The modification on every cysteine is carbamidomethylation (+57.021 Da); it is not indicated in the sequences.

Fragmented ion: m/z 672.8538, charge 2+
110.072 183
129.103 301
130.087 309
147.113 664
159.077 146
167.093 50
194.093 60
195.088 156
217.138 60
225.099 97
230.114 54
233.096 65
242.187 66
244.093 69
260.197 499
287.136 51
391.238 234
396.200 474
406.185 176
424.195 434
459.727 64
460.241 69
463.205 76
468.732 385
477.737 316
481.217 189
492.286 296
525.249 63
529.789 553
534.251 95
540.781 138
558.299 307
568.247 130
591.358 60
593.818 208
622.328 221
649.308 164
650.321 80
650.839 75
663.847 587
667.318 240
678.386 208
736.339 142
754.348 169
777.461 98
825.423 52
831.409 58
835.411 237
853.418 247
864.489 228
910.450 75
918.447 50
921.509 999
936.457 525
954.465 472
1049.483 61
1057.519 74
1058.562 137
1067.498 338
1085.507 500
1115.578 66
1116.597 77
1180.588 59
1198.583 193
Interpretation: TGAGHGSVSVTMIK (99%)
Modifications: none
Calculated monoisotopic mass: 1343.6867 Da
Error: +4.7 ppm
Share of listed intensity explained: 91%
Bond coverage: 13 of 13
Protein: Spindlin-3 (SPIN3, Q5JUX0)
Residues: 16-29
Species: Homo sapiens
Measured neutral mass: 1343.693 Da
Order not shown by the fragments: none
Identified fragments: 110.072 imm(H), 129.103 y1-H2O+, 130.087 y1-NH3+, 147.113 y1+, 159.077 b2+, 167.093 int GH-CO, 195.088 int GH, 230.114 b3+, 233.096 int TM, 242.187 y2-H2O+, 260.197 y2+, 287.136 b4+, 391.238 y3+, 396.200 a5+, 406.185 b5-H2O+, 424.195 b5+, 463.205 b6-H2O+, 468.732 b11-H2O++, 477.737 b11++, 481.217 b6+, 492.286 y4+, 529.789 y10++, 534.251 b12-H2O++, 558.299 y11++, 568.247 b7+, 591.358 y5+, 593.818 y12++, 622.328 y13++, 649.308 b8-H2O+, 663.847 precursor-H2O++, 667.318 b8+, 678.386 y6+, 736.339 b9-H2O+, 754.348 b9+, 777.461 y7+, 825.423 a10+, 835.411 b10-H2O+, 853.418 b10+, 864.489 y8+, 921.509 y9+, 936.457 b11-H2O+, 954.465 b11+, 1057.519 a12+, 1058.562 y10+, 1067.498 b12-H2O+, 1085.507 b12+, 1180.588 b13-H2O+, 1198.583 b13+

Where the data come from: Biological source: Homo sapiens. The proteins were cleaved with trypsin. Fragmentation was carried out by HCD.